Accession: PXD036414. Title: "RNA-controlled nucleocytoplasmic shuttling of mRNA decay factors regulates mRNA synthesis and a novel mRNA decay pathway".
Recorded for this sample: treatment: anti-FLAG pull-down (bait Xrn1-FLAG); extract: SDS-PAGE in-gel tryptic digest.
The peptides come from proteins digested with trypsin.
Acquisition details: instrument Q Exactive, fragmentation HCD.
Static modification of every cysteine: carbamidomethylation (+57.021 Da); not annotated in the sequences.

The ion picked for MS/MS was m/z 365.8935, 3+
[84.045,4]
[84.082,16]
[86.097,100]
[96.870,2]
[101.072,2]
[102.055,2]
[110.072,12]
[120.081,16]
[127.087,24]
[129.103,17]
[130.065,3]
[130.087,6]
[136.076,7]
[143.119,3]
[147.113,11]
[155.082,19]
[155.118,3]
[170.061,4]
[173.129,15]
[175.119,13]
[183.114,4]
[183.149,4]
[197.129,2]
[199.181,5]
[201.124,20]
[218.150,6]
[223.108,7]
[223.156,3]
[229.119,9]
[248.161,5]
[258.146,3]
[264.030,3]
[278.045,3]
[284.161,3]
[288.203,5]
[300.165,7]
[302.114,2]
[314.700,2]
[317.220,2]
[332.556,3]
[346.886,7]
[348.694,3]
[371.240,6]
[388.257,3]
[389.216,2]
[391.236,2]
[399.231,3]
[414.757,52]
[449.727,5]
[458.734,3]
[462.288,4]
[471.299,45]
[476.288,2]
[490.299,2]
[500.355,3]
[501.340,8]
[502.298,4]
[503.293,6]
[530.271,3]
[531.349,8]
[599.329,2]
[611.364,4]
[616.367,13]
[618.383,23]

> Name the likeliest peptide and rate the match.
  GPISISRPIR 99%

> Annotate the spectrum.
86.097 [L/I immonium], 127.087 [a2], 155.082 [b2], 173.129 [IS-CO internal], 175.119 [y1], 183.114 [IS-H2O internal], 201.124 [IS internal], 288.203 [y2], 314.700 [y5 2+], 346.886 [y9 3+], 371.240 [y6 2+], 414.757 [y7 2+], 471.299 [y8 2+], 611.364 [y5-NH3]